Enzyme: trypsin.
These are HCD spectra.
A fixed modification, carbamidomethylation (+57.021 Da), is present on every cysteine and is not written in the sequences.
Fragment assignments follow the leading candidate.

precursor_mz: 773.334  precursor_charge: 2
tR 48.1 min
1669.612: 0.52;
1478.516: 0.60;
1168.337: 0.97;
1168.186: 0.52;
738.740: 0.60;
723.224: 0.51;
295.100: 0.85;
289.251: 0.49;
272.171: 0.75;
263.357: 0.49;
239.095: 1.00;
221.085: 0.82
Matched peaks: 272.171 y2 +PR
Putative peptide: MSAFDM(ox)SHGFFPR (45%) / M(ox)SAFDMSHGFFPR (15%)
The fragments leave the site open.
Precursor neutral mass: 1544.653 Da